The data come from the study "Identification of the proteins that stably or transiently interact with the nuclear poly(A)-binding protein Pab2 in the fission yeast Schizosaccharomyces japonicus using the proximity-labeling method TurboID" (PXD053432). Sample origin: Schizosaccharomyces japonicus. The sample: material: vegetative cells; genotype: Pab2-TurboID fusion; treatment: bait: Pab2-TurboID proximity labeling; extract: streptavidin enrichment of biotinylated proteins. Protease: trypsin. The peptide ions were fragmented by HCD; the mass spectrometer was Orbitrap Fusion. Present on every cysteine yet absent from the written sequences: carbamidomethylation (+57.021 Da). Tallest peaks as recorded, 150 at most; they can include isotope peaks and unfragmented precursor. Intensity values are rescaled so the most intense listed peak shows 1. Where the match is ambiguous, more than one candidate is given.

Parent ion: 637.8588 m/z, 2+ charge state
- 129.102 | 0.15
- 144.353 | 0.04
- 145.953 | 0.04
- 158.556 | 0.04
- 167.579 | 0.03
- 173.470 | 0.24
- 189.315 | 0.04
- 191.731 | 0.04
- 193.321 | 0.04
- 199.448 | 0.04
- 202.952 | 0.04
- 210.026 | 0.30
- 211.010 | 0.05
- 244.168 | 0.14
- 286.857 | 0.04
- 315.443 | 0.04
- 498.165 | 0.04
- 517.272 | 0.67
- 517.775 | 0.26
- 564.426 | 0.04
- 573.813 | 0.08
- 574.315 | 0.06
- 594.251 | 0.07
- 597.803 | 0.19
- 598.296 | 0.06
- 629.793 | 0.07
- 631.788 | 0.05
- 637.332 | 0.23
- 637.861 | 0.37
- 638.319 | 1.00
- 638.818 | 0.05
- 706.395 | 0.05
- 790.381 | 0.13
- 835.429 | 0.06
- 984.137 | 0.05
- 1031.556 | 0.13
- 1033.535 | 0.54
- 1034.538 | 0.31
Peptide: KIPTEHEPVPK, probability 99%
Mods: none | Elemental formula: C58H95N15O17 | Calculated mass: 1273.7030 Da | Matched intensity: 50% | Cleavages seen: 5 of 10 | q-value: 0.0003 | Protein: 60S ribosomal protein L20 (rpl20Aa, B6K219) | Taxon: Schizosaccharomyces japonicus | Precursor neutral mass: 1273.703 Da | Order taken from the database: P3-H6, P8-V9, P10-K11
Matched peaks: y9++ 517.272; y9 1033.535; parent++ 637.861; y9 iso1 1034.538; y9++ iso1 517.775; y1-H2O 129.102; y2 244.168; b9 1031.556; y10++ 573.813; internal PTEHE 594.251; b7 835.429; y10++ iso1 574.315; b6 706.395